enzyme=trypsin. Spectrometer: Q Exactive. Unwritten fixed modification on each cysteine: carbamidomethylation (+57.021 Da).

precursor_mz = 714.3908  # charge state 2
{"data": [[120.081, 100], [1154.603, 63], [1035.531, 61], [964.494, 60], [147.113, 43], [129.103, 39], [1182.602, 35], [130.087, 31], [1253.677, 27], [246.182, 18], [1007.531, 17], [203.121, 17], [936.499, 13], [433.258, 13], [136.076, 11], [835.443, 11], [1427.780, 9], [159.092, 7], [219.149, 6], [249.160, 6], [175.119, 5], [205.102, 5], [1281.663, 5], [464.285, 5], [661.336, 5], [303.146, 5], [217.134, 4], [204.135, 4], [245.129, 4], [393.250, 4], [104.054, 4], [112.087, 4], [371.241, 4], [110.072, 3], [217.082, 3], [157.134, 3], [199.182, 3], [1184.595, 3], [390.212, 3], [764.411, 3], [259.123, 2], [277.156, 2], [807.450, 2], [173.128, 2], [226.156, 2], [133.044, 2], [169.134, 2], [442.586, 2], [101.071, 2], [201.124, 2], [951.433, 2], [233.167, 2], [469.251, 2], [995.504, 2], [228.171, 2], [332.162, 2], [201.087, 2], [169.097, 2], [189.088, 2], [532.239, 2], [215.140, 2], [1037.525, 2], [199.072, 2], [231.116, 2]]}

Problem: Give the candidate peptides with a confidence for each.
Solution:
1) LYRPFSAEAFVK, high

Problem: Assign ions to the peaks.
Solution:
- imm. R-NH3, 112.087
- imm. F, 120.081
- y1-H2O, 129.103
- y1-NH3, 130.087
- imm. Y, 136.076
- y1, 147.113
- AE internal, 201.087
- PF-CO internal, 217.134
- y2-H2O, 228.171
- PF internal, 245.129
- y2, 246.182
- a2, 249.160
- b2, 277.156
- PFS internal, 332.162
- y3, 393.250
- b3, 433.258
- y4, 464.285
- PFSAE internal, 532.239
- b6, 764.411
- a7, 807.450
- b7, 835.443
- a8, 936.499
- b8, 964.494
- a9, 1007.531
- b9, 1035.531
- a10, 1154.603
- b10, 1182.602
- a11, 1253.677
- b11, 1281.663
- p, 1427.780

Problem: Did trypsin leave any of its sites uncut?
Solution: No missed sites.

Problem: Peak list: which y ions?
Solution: y1, y2, y3 and y4.

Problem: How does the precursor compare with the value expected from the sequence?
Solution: With a calculated m/z of 714.3877, the error comes to +4.3 ppm.

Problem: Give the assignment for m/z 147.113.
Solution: Assignment for m/z 147.113: y1, i.e. the last residue (K), charge 1+.